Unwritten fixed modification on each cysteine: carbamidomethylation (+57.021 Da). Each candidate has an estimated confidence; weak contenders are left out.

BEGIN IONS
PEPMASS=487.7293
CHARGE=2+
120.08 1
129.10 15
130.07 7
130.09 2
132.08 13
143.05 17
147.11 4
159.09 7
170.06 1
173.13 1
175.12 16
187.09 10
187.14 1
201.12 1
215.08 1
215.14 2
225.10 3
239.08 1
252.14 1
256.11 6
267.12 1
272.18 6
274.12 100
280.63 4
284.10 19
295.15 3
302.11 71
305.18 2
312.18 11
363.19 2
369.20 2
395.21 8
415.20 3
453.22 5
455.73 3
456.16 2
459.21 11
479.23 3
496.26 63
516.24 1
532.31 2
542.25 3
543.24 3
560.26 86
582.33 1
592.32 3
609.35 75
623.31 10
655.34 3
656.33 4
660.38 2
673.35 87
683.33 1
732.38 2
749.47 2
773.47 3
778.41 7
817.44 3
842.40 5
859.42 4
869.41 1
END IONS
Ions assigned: 175.12 y(1) +R, 312.18 y(2) +H, 459.21 y(3) +M[Oxidation], 560.26 y(4) +T, 280.63 y(4)++, 673.35 y(5) +I, 859.42 y(6) +W, 302.11 b(2) +DW, 415.20 b(3) +I, 516.24 b(4) +T, 295.15 y(2)-NH3, 395.21 y(3)-CH4SO, 496.26 y(4)-CH4SO, 542.25 y(4)-H2O, 543.24 y(4)-NH3, 609.35 y(5)-CH4SO, 655.34 y(5)-H2O, 656.33 y(5)-NH3, 842.40 y(6)-NH3, 284.10 b(2)-H2O, 274.12 a(2), 455.73 precursor-CH4SO++, 187.14 internal-IT-CO, 215.14 internal-IT, 159.09 immonium W
Best match: DWITM[Oxidation]HR
Probability: 99%
Modifications: oxidation on M5
Elemental formula: C42H63N13O12S
Theoretical neutral mass: 973.4440 Da
Explained intensity: 80%
Backbone bonds with an ion: 6 of 6
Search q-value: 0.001
Taxon: Trichoplusia ni

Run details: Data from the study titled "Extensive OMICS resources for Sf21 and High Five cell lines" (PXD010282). Species in the dataset: Spodoptera frugiperda and Trichoplusia ni. Experimental condition: strain: High Five; material: cells; extract: tryptic peptides, high pH reversed-phase prefractionated; method: MaxQuant Andromeda peak list, HCD FTMS. Proteolytic enzyme: trypsin. The peak lists were processed by MaxQuant, which moves fragments of known charge to their 1+ m/z.